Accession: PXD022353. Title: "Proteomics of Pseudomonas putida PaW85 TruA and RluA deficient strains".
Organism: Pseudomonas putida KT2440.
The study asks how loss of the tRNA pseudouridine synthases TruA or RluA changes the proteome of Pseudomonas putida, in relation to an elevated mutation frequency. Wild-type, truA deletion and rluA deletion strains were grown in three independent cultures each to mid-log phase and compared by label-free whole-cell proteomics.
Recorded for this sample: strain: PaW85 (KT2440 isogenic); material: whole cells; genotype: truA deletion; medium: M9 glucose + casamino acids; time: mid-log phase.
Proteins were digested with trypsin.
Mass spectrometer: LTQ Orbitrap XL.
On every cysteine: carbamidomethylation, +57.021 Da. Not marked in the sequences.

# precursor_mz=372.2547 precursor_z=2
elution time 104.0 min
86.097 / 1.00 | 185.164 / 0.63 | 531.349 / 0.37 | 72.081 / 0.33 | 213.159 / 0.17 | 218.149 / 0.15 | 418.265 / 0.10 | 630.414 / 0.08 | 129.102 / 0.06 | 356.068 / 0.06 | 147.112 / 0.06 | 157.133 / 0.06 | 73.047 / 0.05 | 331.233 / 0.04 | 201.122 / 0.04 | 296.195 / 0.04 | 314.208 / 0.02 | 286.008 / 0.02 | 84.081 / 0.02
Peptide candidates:
1. LVISIAK (99%)
Modified residues: none | Molecular formula: C35H66N8O9 | Precursor mass error: -0.6 ppm | Explained intensity: 93% | Backbone bonds with an ion: 6 of 6 | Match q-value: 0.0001 | Observed mass: 742.495 Da
Annotation: 72.081 imm. V; 84.081 imm. K-NH3; 86.097 imm. L/I; 129.102 y(1)-H2O; 147.112 y(1); 185.164 a(2); 201.122 y(2)-NH3; 213.159 b(2); 218.149 y(2); 314.208 y(3)-NH3; 331.233 y(3); 418.265 y(4); 531.349 y(5); 630.414 y(6)